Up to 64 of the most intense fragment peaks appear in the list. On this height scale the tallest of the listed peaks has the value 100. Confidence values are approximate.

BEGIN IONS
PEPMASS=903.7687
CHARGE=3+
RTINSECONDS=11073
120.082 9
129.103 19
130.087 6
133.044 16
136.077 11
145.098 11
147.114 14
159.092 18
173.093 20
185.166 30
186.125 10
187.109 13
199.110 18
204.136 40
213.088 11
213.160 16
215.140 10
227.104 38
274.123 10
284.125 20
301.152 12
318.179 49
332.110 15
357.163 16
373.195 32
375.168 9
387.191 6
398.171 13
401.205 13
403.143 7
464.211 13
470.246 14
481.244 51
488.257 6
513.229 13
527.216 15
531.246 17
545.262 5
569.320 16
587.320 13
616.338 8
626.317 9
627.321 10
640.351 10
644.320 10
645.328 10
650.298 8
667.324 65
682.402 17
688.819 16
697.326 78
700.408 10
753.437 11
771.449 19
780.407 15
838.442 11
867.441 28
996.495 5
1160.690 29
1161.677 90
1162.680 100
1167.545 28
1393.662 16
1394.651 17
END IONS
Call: LVC(+57.02)LTLATDDVDPEGNESIWYNGK (confidence 99%)
Monoisotopic mass: 2708.2640 Da
Precursor error: +7.5 ppm
Backbone bonds with an ion: 15 of 23
Source protein: Dimethylglycine dehydrogenase, mitochondrial (DMGDH, Q9UI17)
Residues: 772-795
Organism: Homo sapiens
Observed mass: 2708.284 Da
Residues whose order the peaks leave open: L1-V2, L4-T5, T8-D12, P13-E14, G15-N16
Annotation:
129.103  y1-H2O
130.087  y1-NH3
133.044  C(cam) immonium
136.077  Y immonium
145.098  AT-CO internal
147.114  y1
159.092  W immonium
173.093  AT internal
185.166  a2
186.125  y2-H2O
187.109  y2-NH3
199.110  PE-CO internal
204.136  y2
213.088  DP internal
213.160  b2
215.140  LT internal
227.104  PE internal
274.123  C(+57.02)L internal
284.125  PEG internal
301.152  y3-NH3
318.179  y3
332.110  TDD internal
373.195  b3
398.171  PEGN internal
401.205  LATD internal
464.211  y4-NH3
481.244  y4
488.257  C(+57.02)LTL internal
527.216  PEGNE internal
569.320  b5-H2O
587.320  b5
650.298  y5-NH3
667.324  y5
682.402  b6-H2O
688.819  y12-NH3 2+
697.326  y12 2+
700.408  b6
753.437  b7-H2O
771.449  b7
780.407  y6
867.441  y7
996.495  y8
1167.545  y10
1393.662  y12

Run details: The sample analysed here came from Homo sapiens. Recorded for this sample: method: Q Exactive, LC-MS/MS. The peptides come from proteins digested with trypsin. The experiment used HCD for fragmentation.